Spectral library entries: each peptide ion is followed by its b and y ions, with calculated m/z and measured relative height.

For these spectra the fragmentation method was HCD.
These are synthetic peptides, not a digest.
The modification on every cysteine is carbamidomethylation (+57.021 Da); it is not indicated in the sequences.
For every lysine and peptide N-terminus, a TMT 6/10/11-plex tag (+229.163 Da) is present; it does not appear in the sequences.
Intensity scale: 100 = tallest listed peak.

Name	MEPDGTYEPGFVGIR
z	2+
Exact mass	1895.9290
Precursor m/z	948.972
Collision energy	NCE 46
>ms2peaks
[175.12,89] (y(1))
[288.20,7] (y(2))
[345.22,18] (y(3))
[361.21,100] (b(1))
[373.22,43] (y(7)^2)
[444.29,12] (y(4))
[490.25,89] (b(2))
[587.31,3] (b(3))
[591.36,6] (y(5))
[648.38,5] (y(6))
[702.33,41] (b(4))
[745.44,86] (y(7))
[759.35,19] (b(5))
[860.40,25] (b(6))
[874.48,3] (y(8))
[1023.47,9] (b(7))
[1037.54,5] (y(9))
[1138.59,2] (y(10))
[1152.51,9] (b(8))
[1195.61,21] (y(11))
[1249.56,1] (b(9))
[1306.58,2] (b(10))
[1310.64,1] (y(12))
[1407.69,5] (y(13))

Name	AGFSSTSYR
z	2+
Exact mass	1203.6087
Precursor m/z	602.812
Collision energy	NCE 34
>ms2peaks
[175.12,100] (y(1))
[301.21,36] (b(1))
[338.18,15] (y(2))
[358.23,19] (b(2))
[425.21,28] (y(3))
[505.30,26] (b(3))
[526.26,6] (y(4))
[592.33,29] (b(4))
[613.29,11] (y(5))
[679.36,29] (b(5))
[700.33,17] (y(6))
[780.41,38] (b(6))
[847.39,8] (y(7))
[867.44,65] (b(7))
[904.42,53] (y(8))
[1030.50,25] (b(8))

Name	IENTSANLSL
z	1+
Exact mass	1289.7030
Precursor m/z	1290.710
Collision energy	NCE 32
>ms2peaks
[343.25,35] (b(1))
[472.30,48] (b(2))
[586.34,40] (b(3))
[687.39,44] (b(4))
[774.42,54] (b(5))
[845.46,48] (b(6))
[959.50,100] (b(7))
[1072.58,46] (b(8))
[1159.62,22] (b(9))